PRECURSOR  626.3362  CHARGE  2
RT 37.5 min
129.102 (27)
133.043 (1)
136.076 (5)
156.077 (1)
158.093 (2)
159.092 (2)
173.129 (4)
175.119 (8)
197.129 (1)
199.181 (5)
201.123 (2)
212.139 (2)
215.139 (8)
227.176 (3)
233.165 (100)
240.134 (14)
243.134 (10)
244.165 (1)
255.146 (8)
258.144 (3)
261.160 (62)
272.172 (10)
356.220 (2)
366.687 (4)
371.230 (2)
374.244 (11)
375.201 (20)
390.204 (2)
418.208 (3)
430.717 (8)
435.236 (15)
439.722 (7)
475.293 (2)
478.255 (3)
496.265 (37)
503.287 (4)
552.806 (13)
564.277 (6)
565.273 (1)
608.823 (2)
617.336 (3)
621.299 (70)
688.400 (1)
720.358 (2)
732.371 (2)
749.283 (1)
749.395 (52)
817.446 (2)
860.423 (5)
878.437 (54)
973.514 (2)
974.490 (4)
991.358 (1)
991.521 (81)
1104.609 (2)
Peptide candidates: {"FILEKGEYPR": 0.99}
Elemental formula: C59H90N14O16
Monoisotopic mass: 1250.6659 Da
Share of listed intensity explained: 92%
Bonds covered: 9 of 9
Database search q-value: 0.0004
Source protein: Beta-crystallin B1 (CRYBB1, P53674)
Peptide ends: one end was not made by the enzyme
Peak assignments:
a2	233.165
y8	991.521
y5	621.299
b2	261.160
y7	878.437
y6	749.395
y8 2+	496.265
y6 2+	375.201
y3	435.236
internal EK-H2O	240.134
y9 2+	552.806
b3	374.244
y2	272.172
internal LE	243.134
y1	175.119
y7-H2O 2+	430.717
y2-NH3	255.146
internal LE-CO	215.139
y7 2+	439.722
y4	564.277
Y immonium	136.076
y7-H2O	860.423
internal IL-CO	199.181
y8-NH3	974.490
b4	503.287
y6-NH3 2+	366.687
precursor-H2O 2+	617.336
internal IL	227.176
internal EK	258.144
y3-NH3	418.208
y6-NH3	732.371
y9	1104.609
internal LEK	371.230
y8-H2O	973.514
internal ILE	356.220
b7	817.446
a4	475.293
y1-NH3	158.093
b6	688.400

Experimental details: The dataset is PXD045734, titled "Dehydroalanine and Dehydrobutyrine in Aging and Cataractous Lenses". The sample was sourced from Homo sapiens. Lens regions homogenized and split into water-soluble, urea-soluble and urea-insoluble fractions; reduced, alkylated, trypsin-digested, STAGE-tip cleaned; nanoLC C18 90-min gradient, Q Exactive Plus, data-dependent HCD MS/MS. Digestion of the proteins employed trypsin. Fragmented by HCD.